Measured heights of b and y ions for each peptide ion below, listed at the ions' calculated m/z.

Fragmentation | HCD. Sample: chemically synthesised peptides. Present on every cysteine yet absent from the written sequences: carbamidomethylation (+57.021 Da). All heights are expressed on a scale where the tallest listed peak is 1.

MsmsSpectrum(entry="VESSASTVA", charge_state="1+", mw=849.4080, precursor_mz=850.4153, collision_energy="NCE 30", peaks={189.12: (0.219, "y2"), 229.12: (0.767, "b2"), 290.17: (0.096, "y3"), 316.15: (0.507, "b3"), 403.18: (0.192, "b4"), 474.22: (1.000, "b5"), 561.25: (0.205, "b6"), 662.30: (0.397, "b7"), 761.37: (0.192, "b8")})

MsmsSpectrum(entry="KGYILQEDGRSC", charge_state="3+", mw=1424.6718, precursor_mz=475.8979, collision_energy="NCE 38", peaks={179.05: (0.230, "y1"), 186.12: (0.060, "b2"), 266.08: (0.220, "y2"), 297.62: (0.010, "y5++"), 349.19: (0.230, "b3"), 422.18: (0.040, "y3"), 462.27: (1.000, "b4"), 479.20: (0.850, "y4"), 575.36: (0.310, "b5"), 594.23: (0.600, "y5"), 703.41: (0.030, "b6"), 723.27: (0.400, "y6"), 851.33: (0.070, "y7")})

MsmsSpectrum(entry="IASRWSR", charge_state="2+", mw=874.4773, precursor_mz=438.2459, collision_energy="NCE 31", peaks={175.12: (1.000, "y1"), 185.13: (0.729, "b2"), 262.15: (0.189, "y2"), 272.16: (0.054, "b3"), 302.67: (0.081, "y4++"), 346.19: (0.270, "y5++"), 351.19: (0.216, "b6++"), 381.70: (0.595, "y6++"), 428.26: (0.324, "b4"), 448.23: (0.648, "y3"), 614.34: (0.135, "b5"), 691.36: (0.108, "y5"), 701.37: (0.487, "b6"), 762.40: (0.135, "y6")})

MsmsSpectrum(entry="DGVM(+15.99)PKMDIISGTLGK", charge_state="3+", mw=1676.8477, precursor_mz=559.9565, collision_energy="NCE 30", peaks={147.11: (0.110, "y1"), 173.06: (0.040, "b2"), 204.13: (0.130, "y2"), 272.12: (0.120, "b3"), 317.22: (0.070, "y3"), 338.21: (0.050, "y7++"), 418.27: (0.040, "y4"), 419.16: (0.080, "b4"), 445.69: (0.060, "b8++"), 475.29: (0.220, "y5"), 562.32: (1.000, "y6"), 581.83: (0.040, "y11++"), 630.36: (0.170, "y12++"), 675.40: (0.310, "y7"), 703.87: (0.210, "y13++"), 775.35: (0.040, "b7"), 788.49: (0.040, "y8"), 890.37: (0.340, "b8"), 903.51: (0.050, "y9"), 1003.46: (0.390, "b9"), 1034.56: (0.050, "y10"), 1116.54: (0.010, "b10")})

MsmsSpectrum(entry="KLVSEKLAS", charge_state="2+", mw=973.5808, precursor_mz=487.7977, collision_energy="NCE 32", peaks={106.05: (0.407, "y1"), 177.09: (0.370, "y2"), 242.19: (0.333, "b2"), 290.17: (0.074, "y3"), 341.25: (0.296, "b3"), 399.76: (0.148, "b7++"), 418.27: (0.222, "y4"), 428.29: (0.074, "b4"), 435.28: (0.222, "b8++"), 547.31: (0.148, "y5"), 557.33: (1.000, "b5"), 634.34: (0.556, "y6"), 685.42: (0.370, "b6"), 733.41: (0.778, "y7"), 798.51: (0.185, "b7"), 846.49: (0.370, "y8")})

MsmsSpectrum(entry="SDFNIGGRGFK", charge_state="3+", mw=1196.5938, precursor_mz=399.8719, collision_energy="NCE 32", peaks={147.11: (0.100, "y1"), 203.07: (0.220, "b2"), 282.67: (0.010, "y5++"), 294.18: (0.020, "y2"), 311.18: (0.140, "y6++"), 351.20: (0.030, "y3"), 367.72: (0.160, "y7++"), 424.74: (0.100, "y8++"), 498.27: (0.090, "y9++"), 555.79: (0.030, "y10++"), 564.33: (0.080, "y5"), 621.35: (1.000, "y6"), 734.43: (0.330, "y7"), 848.47: (0.160, "y8")})

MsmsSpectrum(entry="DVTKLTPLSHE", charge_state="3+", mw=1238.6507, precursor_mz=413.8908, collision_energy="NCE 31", peaks={148.06: (0.060, "y1"), 215.10: (0.250, "b2"), 285.12: (0.510, "y2"), 291.65: (0.540, "y5++"), 316.15: (0.050, "b3"), 372.15: (0.620, "y3"), 462.76: (0.040, "y8++"), 485.24: (0.270, "y4"), 513.28: (0.120, "y9++"), 557.33: (0.150, "b5"), 582.29: (1.000, "y5"), 658.38: (0.130, "b6"), 683.34: (0.250, "y6"), 796.42: (0.250, "y7")})

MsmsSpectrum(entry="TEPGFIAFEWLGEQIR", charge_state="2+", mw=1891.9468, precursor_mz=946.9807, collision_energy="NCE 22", peaks={175.12: (0.020, "y1"), 231.10: (0.030, "b2"), 416.26: (0.020, "y3"), 532.24: (0.040, "b5"), 545.30: (0.020, "y4"), 602.33: (0.090, "y5"), 645.32: (0.060, "b6"), 715.41: (0.030, "y6"), 716.36: (0.040, "b7"), 831.94: (1.000, "y14++"), 863.43: (0.020, "b8"), 901.49: (0.050, "y7"), 992.47: (0.020, "b9"), 1030.53: (0.040, "y8"), 1177.60: (0.060, "y9"), 1248.64: (0.100, "y10"), 1291.64: (0.020, "b11"), 1361.72: (0.040, "y11")})

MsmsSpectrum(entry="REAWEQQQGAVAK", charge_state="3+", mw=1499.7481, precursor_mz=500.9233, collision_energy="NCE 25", peaks={147.11: (0.090, "y1"), 218.15: (0.210, "y2"), 272.14: (0.210, "b4++"), 286.15: (0.050, "b2"), 287.17: (0.030, "y6++"), 317.22: (0.100, "y3"), 336.66: (0.230, "b5++"), 351.20: (0.060, "y7++"), 357.19: (0.290, "b3"), 388.26: (0.050, "y4"), 400.69: (0.150, "b6++"), 415.23: (0.080, "y8++"), 445.28: (0.670, "y5"), 464.72: (0.110, "b7++"), 528.75: (0.060, "b8++"), 543.27: (1.000, "b4"), 557.26: (0.040, "b9++"), 573.34: (0.630, "y6"), 592.78: (0.050, "b10++"), 642.31: (0.020, "b11++"), 672.31: (0.860, "b5"), 677.83: (0.020, "b12++"), 701.39: (0.470, "y7"), 800.37: (0.320, "b6"), 829.45: (0.130, "y8"), 928.43: (0.080, "b7"), 958.50: (0.030, "y9")})

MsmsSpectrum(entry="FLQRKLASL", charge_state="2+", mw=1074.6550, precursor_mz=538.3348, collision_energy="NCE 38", peaks={132.10: (0.470, "y1"), 219.13: (0.770, "y2"), 261.16: (0.240, "b2"), 290.17: (0.050, "y3"), 337.21: (0.030, "b5++"), 389.22: (0.040, "b3"), 393.75: (0.390, "b6++"), 408.26: (0.150, "y7++"), 429.27: (0.330, "b7++"), 464.80: (0.200, "y8++"), 472.79: (0.120, "b8++"), 531.35: (0.080, "y5"), 545.32: (0.200, "b4"), 673.41: (0.680, "b5"), 687.45: (0.250, "y6"), 786.50: (0.340, "b6"), 815.51: (1.000, "y7"), 857.54: (0.330, "b7"), 928.59: (0.370, "y8"), 944.57: (0.080, "b8")})

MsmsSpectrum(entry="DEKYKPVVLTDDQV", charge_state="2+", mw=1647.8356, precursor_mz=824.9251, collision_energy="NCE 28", peaks={118.09: (0.020, "y1"), 245.08: (0.150, "b2"), 246.14: (0.460, "y2"), 361.17: (0.240, "y3"), 373.17: (0.260, "b3"), 476.20: (0.120, "y4"), 480.26: (0.050, "b8++"), 536.24: (0.690, "b4"), 536.81: (0.180, "b9++"), 577.25: (0.380, "y5"), 587.33: (0.160, "b10++"), 644.84: (0.480, "b11++"), 664.33: (0.520, "b5"), 690.33: (0.420, "y6"), 702.36: (1.000, "b12++"), 761.38: (0.050, "b6"), 766.39: (0.940, "b13++"), 767.41: (0.260, "y13++"), 789.40: (0.150, "y7"), 860.45: (0.440, "b7"), 959.52: (0.900, "b8"), 985.52: (0.370, "y9"), 1072.60: (0.800, "b9"), 1113.61: (0.150, "y10"), 1173.65: (0.310, "b10"), 1276.68: (0.130, "y11"), 1288.68: (0.190, "b11"), 1403.71: (0.250, "b12")})